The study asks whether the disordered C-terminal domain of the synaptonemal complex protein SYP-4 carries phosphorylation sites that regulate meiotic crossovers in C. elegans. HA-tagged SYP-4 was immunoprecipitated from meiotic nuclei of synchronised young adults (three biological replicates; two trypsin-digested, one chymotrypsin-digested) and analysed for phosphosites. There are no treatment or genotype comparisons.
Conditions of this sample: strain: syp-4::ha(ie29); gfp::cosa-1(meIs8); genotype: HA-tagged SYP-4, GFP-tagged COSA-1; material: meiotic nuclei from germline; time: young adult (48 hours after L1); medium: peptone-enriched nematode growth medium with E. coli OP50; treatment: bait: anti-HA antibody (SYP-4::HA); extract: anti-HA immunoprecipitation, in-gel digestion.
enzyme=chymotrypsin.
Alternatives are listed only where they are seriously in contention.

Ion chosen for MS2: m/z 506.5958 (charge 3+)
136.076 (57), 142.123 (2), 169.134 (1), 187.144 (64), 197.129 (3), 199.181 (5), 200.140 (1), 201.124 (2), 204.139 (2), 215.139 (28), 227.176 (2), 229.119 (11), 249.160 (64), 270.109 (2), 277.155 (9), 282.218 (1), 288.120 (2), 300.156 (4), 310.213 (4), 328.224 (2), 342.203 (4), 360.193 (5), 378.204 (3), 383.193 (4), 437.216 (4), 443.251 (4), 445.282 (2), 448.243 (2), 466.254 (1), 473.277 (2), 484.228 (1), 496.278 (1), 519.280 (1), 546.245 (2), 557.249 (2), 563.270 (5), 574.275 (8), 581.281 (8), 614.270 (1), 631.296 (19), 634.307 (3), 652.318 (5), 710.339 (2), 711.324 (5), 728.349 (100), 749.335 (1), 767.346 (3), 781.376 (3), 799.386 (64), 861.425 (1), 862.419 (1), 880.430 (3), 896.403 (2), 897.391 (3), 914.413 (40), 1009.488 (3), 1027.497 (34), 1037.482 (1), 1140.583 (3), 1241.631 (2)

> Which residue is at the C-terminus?
Phenylalanine, i.e. F.

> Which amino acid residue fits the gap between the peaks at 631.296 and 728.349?
Here the gap is 97.053, a match for proline (P) with its residue mass of 97.053.

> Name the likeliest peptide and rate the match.
YITIIDAPGHRDF
Chance of being right: 99%

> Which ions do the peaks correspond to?
m/z 136.076: immonium Y
m/z 187.144: int IT-CO
m/z 197.129: int IT-H2O
m/z 199.181: int II-CO
m/z 201.124: int ID-CO
m/z 215.139: int IT
m/z 227.176: int II
m/z 229.119: int ID
m/z 249.160: a2
m/z 277.155: b2
m/z 300.156: int IDA
m/z 310.213: int ITI-H2O
m/z 328.224: int ITI
m/z 342.203: int IID
m/z 360.193: b3-H2O
m/z 378.204: b3
m/z 437.216: y3
m/z 443.251: int TIID
m/z 448.243: int PGHR
m/z 473.277: b4-H2O
m/z 557.249: y4-NH3
m/z 563.270: int PGHRD
m/z 574.275: y4
m/z 614.270: y5-NH3
m/z 631.296: y5
m/z 710.339: y6-H2O
m/z 711.324: y6-NH3
m/z 728.349: y6
m/z 781.376: y7-H2O
m/z 799.386: y7
m/z 896.403: y8-H2O
m/z 897.391: y8-NH3
m/z 914.413: y8
m/z 1009.488: y9-H2O
m/z 1027.497: y9
m/z 1140.583: y10
m/z 1241.631: y11

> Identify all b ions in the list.
b2 and b3.

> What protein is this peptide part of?
Elongation factor 1-alpha (eef-1A.1, P53013), residues 86 to 98.